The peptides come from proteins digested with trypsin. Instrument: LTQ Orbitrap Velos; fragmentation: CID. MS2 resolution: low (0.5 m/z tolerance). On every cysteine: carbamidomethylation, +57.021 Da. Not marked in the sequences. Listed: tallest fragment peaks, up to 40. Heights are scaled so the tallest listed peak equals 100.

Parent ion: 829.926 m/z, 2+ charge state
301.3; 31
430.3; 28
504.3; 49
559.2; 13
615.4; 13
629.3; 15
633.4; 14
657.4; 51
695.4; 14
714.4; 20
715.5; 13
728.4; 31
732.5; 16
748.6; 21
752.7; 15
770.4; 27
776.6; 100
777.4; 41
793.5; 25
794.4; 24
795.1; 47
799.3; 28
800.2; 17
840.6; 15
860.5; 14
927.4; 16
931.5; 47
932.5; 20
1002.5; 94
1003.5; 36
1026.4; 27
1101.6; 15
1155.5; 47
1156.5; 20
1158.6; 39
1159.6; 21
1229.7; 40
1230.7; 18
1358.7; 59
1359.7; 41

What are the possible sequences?
YHEAGVAAQVEPFIK
Estimated probability: 99%
Alternatives: none found

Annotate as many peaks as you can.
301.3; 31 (b2)
430.3; 28 (b3)
504.3; 49 (y4)
559.2; 13 (n/a)
615.4; 13 (y12++ or y5-H2O)
629.3; 15 (a6)
633.4; 14 (y5)
657.4; 51 (b6)
695.4; 14 (n/a)
714.4; 20 (y6-H2O)
715.5; 13 (n/a)
728.4; 31 (b7)
732.5; 16 (y6)
748.6; 21 (y14++)
752.7; 15 (n/a)
770.4; 27 (n/a)
776.6; 100 (n/a)
777.4; 41 (n/a)
793.5; 25 (n/a)
794.4; 24 (n/a)
795.1; 47 (n/a)
799.3; 28 (b8)
800.2; 17 (b8 M+1)
840.6; 15 (n/a)
860.5; 14 (y7)
927.4; 16 (b9)
931.5; 47 (y8)
932.5; 20 (y8 M+1)
1002.5; 94 (y9)
1003.5; 36 (y9 M+1)
1026.4; 27 (b10)
1101.6; 15 (y10)
1155.5; 47 (b11)
1156.5; 20 (b11 M+1)
1158.6; 39 (y11)
1159.6; 21 (y11 M+1)
1229.7; 40 (y12)
1230.7; 18 (y12 M+1)
1358.7; 59 (y13)
1359.7; 41 (y13 M+1)

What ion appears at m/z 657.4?
The m/z 657.4 peak is b6, meaning the first 6 residues (YHEAGV), charge 1+.

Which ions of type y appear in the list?
y4, y5, y6, y7, y8, y9, y10, y11, y12, y13 and y14.

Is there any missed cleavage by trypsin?
No missed sites.

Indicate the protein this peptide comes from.
UDP-N-acetylglucosamine--N-acetylmuramyl-(pentapeptide) pyrophosphoryl-undecaprenol N-acetylglucosamine transferase (murG, Q88N76), residues 232 to 246.